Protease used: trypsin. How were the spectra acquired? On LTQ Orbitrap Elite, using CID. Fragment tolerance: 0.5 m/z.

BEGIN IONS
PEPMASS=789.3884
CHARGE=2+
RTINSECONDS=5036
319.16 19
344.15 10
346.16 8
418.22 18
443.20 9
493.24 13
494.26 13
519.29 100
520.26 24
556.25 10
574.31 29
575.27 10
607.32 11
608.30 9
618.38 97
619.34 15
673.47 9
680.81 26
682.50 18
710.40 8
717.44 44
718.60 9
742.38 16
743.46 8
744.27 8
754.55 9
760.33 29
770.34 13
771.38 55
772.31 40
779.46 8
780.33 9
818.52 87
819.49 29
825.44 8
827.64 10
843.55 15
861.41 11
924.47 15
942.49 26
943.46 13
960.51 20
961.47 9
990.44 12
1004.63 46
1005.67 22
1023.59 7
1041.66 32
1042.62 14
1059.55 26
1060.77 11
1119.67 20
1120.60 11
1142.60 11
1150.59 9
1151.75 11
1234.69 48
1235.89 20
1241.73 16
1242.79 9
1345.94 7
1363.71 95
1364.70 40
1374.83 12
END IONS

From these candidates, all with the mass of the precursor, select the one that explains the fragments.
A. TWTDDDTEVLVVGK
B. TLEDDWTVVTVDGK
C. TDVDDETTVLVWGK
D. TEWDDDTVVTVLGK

B, sequence TLEDDWTVVTVDGK. The matched b and y ions number 3 for A, 18 for B, 2 for C and 1 for D.

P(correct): 99%
Assigned peaks:
y5 519.29
y6 618.38
y12 1363.71
y8 818.52
y11 1234.69
y9 1004.63
y7 717.44
y12 13C 1364.70
b5 574.31
y8 13C 819.49
b6 760.33
b8-H2O 942.49
b9 1059.55
y5 13C 520.26
y9 13C 1005.67
b8 960.51
y10 1119.67
y3 319.16
y12++ 682.50
y4 418.22
b6-H2O 742.38
b11-H2O 1241.73
y6 13C 619.34
b8-H2O 13C 943.46
b12 1374.83
y10 13C 1120.60
b10-H2O 1142.60
b7 861.41
b5 13C 575.27
b3 344.15
b5-H2O 556.25
b11-H2O 13C 1242.79
y7 13C 718.60
parent-H2O++ 780.33
b8 13C 961.47
b6-H2O 13C 743.46